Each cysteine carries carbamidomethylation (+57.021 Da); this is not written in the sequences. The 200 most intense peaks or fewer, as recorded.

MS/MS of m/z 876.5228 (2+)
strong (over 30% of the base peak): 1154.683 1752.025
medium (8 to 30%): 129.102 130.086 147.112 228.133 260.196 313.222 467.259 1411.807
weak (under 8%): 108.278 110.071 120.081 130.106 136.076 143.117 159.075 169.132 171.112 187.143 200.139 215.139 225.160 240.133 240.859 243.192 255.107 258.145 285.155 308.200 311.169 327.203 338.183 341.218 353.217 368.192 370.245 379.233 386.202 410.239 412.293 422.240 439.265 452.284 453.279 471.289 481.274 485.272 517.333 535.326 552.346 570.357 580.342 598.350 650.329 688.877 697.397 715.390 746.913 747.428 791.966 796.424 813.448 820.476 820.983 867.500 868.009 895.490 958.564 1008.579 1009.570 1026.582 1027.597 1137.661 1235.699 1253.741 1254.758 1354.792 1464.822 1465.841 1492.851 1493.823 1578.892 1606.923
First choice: IGGIGTVPVGRVETGVIK [firm]
Modified residues: none
Formula: C78H138N22O23
Theoretical neutral mass: 1751.0305 Da
Backbone bonds with an ion: 11 of 17
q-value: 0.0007
Observed mass: 1751.031 Da
Labelled peaks:
129.102	y1-18
130.086	y1-17
130.106	y1-18 13C
143.117	a2
147.112	y1
159.075	int GT
171.112	b2
200.139	a3
228.133	b3
240.133	int GTV-18
258.145	int GTV
260.196	y2
285.155	int GGIG
313.222	a4
341.218	b4
353.217	int VPVG
481.274	b6-18
517.333	y5
570.357	a7
580.342	b7-18
598.350	b7
688.877	b15-17(2+)
697.397	b15(2+)
746.913	b16(2+)
867.500	precursor-18(2+)
868.009	precursor-18(2+) 13C
958.564	y9
1137.661	y11-17
1154.683	y11
1235.699	b13
1253.741	y12
1354.792	y13
1411.807	y14
1492.851	b16
1752.025	precursor

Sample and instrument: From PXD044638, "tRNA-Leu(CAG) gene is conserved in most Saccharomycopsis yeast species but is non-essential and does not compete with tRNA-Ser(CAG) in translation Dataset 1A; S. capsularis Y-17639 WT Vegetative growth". The sample was obtained from Saccharomycopsis capsularis. The sample: strain: NRRL Y-17639; genotype: wild type; material: cells; medium: YPD agar; time: vegetative growth, 3 days. The digestion used trypsin. The peptides were measured on Q Exactive. The peak lists were processed by MaxQuant, which moves fragments of known charge to their 1+ m/z.